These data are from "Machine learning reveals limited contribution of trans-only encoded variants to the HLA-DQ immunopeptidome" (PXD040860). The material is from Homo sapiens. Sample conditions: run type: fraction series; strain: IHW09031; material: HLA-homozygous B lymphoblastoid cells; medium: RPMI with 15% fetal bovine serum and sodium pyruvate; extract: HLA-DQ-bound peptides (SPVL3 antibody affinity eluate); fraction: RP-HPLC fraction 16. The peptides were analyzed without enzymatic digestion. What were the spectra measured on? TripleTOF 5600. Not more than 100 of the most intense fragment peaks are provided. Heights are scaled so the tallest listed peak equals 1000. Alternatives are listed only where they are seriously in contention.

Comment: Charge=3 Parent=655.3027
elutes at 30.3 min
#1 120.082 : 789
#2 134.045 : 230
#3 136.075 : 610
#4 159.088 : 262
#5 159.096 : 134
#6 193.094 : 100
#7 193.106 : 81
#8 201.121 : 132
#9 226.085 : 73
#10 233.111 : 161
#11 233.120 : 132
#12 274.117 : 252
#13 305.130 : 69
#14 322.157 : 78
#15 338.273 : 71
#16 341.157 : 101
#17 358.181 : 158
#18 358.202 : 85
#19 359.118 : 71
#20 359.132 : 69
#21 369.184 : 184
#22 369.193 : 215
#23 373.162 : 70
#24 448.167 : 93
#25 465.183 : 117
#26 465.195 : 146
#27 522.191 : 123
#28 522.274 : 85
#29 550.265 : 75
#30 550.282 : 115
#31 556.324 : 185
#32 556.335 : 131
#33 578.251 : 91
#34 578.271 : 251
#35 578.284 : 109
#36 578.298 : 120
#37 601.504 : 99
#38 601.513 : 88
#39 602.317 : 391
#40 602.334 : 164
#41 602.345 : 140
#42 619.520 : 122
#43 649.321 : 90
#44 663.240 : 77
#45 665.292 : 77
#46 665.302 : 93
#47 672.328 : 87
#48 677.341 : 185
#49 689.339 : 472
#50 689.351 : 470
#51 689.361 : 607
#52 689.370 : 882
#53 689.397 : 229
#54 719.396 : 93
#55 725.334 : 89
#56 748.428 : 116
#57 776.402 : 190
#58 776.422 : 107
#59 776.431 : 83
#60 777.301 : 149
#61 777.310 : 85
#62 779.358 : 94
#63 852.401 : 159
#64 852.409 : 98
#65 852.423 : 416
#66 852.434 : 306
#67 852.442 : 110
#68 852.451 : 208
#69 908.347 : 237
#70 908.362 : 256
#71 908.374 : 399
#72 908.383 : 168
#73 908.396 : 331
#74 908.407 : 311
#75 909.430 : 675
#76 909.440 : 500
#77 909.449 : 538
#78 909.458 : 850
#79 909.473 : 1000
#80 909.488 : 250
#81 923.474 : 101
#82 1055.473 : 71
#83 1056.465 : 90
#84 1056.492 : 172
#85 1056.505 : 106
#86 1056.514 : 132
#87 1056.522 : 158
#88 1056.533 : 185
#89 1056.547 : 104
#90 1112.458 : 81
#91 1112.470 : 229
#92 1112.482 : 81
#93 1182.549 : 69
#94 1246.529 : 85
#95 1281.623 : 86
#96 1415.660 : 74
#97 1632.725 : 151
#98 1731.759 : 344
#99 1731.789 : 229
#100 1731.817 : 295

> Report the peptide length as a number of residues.
Residues: 16.

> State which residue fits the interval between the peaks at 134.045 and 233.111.
Subtraction gives 99.066, which matches the residue mass of valine (V) (99.068).

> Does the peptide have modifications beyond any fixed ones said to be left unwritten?
Negative.

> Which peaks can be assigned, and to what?
134.045 -> y(1)+ +D, 233.111 -> y(2)+ +V, 602.334 -> y(5)+ +NRV, 689.361 -> y(6)+ +S, 852.423 -> y(7)+ +Y, 909.440 -> y(8)+ +G, 1056.514 -> y(9)+ +F, 201.121 -> b(2)+ +IS, 550.265 -> b(4)+ +WY, 665.292 -> b(5)+ +D, 779.358 -> b(6)+ +N, 908.374 -> b(7)+ +E, 1055.473 -> b(8)+ +F, 1112.470 -> b(9)+ +G, 1632.725 -> b(13)+, 1731.789 -> b(14)+ +V, 672.328 -> y(6)-NH3+, 1281.623 -> y(11)-H2O+, 369.193 -> b(3)-H2O+, 522.274 -> a(4)+, 358.181 -> internal SNR, 359.118 -> internal DNE, 465.183 -> internal WYD, 522.191 -> internal YDNE, 120.082 -> imm. F, 136.075 -> imm. Y, 1056.465 -> b(8)+ M+1

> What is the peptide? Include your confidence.
ISWYDNEFGYSNRVVD
Reliability: confident, 99%
Alternatives: nothing close

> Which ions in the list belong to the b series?
b2, b4, b5, b6, b7, b8, b9, b13 and b14.